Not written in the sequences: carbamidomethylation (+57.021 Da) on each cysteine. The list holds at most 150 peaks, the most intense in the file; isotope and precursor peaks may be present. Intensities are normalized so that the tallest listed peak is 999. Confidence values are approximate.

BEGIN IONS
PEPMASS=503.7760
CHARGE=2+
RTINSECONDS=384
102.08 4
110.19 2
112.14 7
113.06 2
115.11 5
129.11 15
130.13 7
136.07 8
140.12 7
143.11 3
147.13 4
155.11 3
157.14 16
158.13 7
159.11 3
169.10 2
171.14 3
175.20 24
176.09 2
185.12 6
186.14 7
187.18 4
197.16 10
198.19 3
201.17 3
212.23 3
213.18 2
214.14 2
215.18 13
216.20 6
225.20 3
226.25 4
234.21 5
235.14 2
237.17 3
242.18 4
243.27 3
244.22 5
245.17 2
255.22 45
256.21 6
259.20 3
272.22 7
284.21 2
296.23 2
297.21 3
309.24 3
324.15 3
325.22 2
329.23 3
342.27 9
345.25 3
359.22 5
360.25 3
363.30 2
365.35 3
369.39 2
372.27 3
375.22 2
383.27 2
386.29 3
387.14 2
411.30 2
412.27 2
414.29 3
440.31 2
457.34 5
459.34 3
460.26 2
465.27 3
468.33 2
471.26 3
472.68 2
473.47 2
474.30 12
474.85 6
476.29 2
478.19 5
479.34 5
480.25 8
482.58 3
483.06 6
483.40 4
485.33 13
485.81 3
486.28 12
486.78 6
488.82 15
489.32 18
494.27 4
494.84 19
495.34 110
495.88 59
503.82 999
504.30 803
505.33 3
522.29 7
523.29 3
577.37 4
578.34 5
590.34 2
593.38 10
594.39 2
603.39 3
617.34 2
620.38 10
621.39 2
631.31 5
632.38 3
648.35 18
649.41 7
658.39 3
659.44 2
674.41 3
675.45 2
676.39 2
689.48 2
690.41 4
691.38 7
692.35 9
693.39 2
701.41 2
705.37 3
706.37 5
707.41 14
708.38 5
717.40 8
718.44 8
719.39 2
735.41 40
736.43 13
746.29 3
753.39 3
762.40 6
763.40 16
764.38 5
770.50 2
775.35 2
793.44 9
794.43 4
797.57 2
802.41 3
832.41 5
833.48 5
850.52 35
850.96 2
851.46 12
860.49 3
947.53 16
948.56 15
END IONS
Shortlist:
- RGSLAYSPR (near certain)
Mods: none | Elemental formula: C43H71N15O13 | Theoretical neutral mass: 1005.5356 Da | Error: +1.9 ppm | Bond coverage: 7 of 8 | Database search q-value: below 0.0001 | Protein match: Large ribosomal subunit protein uL3 (rpl3, A9A5J4) | Species: Nitrosopumilus maritimus
Annotated peaks:
* 175.20 = y1
* 272.22 = y2
* 359.22 = y3
* 522.29 = y4
* 593.38 = y5
* 793.44 = y7
* 850.52 = y8
* 214.14 = b2
* 414.29 = b4
* 485.33 = b5
* 648.35 = b6
* 735.41 = b7
* 157.14 = y1-H2O
* 255.22 = y2-NH3
* 342.27 = y3-NH3
* 833.48 = y8-NH3
* 197.16 = b2-NH3
* 284.21 = b3-NH3
* 631.31 = b6-NH3
* 717.40 = b7-H2O
* 129.11 = a1
* 186.14 = a2
* 620.38 = a6
* 707.41 = a7
* 494.84 = p-H2O^2
* 136.07 = immonium Y
* 523.29 = y4 13C
* 594.39 = y5 13C
* 649.41 = b6 13C
* 736.43 = b7 13C
* 794.43 = y7 13C

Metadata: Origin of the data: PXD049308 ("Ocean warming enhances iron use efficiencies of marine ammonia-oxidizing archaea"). organism=Nitrosopumilus maritimus SCM1. Sample conditions: strain: SCM1; material: whole cells; medium: trace metal clean medium with 1 mM ammonia. Digestion: trypsin. The instrument was Orbitrap Fusion. Fragments were measured at unit resolution, so match them within 0.5 m/z.